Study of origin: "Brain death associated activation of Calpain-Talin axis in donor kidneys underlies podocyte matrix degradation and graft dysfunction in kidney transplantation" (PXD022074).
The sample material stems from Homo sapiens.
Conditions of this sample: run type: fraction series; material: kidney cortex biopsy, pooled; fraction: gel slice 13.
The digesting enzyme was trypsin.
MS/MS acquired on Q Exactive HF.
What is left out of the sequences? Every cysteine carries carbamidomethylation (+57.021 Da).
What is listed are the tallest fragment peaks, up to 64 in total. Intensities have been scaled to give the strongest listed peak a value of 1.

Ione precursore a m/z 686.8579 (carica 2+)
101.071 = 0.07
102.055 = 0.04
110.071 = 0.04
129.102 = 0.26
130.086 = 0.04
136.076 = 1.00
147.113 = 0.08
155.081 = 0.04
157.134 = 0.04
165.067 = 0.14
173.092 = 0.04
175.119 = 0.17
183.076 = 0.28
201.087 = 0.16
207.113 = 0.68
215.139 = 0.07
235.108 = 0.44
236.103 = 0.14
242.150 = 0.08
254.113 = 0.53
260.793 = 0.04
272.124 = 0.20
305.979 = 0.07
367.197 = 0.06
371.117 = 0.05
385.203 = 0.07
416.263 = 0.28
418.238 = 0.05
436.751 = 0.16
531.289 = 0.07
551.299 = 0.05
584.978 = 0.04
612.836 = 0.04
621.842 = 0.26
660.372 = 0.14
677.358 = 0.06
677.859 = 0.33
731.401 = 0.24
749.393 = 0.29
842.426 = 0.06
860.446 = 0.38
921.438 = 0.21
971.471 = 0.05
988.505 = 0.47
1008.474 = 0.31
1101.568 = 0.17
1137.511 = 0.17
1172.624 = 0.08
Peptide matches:
* [Acetyl]-ASALQEALERDK 65%
Observed mass: 1371.701 Da
Ions assigned:
101.071 = 0.07 <imm Q>
102.055 = 0.04 <imm E>
110.071 = 0.04 <n/a>
129.102 = 0.26 <y1-H2O>
130.086 = 0.04 <y1-NH3>
136.076 = 1.00 <n/a>
147.113 = 0.08 <y1>
155.081 = 0.04 <n/a>
157.134 = 0.04 <n/a>
165.067 = 0.14 <n/a>
173.092 = 0.04 <a2>
175.119 = 0.17 <n/a>
183.076 = 0.28 <b2-H2O>
201.087 = 0.16 <b2>
207.113 = 0.68 <n/a>
215.139 = 0.07 <n/a>
235.108 = 0.44 <n/a>
236.103 = 0.14 <n/a>
242.150 = 0.08 <n/a>
254.113 = 0.53 <b3-H2O>
260.793 = 0.04 <n/a>
272.124 = 0.20 <b3>
305.979 = 0.07 <n/a>
367.197 = 0.06 <b4-H2O>
371.117 = 0.05 <n/a>
385.203 = 0.07 <b4>
416.263 = 0.28 <n/a>
418.238 = 0.05 <y3>
436.751 = 0.16 <n/a>
531.289 = 0.07 <n/a>
551.299 = 0.05 <y9++>
584.978 = 0.04 <n/a>
612.836 = 0.04 <n/a>
621.842 = 0.26 <n/a>
660.372 = 0.14 <y5>
677.358 = 0.06 <n/a>
677.859 = 0.33 <p-H2O++>
731.401 = 0.24 <y6>
749.393 = 0.29 <n/a>
842.426 = 0.06 <y7-H2O>
860.446 = 0.38 <y7>
921.438 = 0.21 <n/a>
971.471 = 0.05 <y8-NH3>
988.505 = 0.47 <y8>
1008.474 = 0.31 <n/a>
1101.568 = 0.17 <n/a>
1137.511 = 0.17 <n/a>
1172.624 = 0.08 <y10>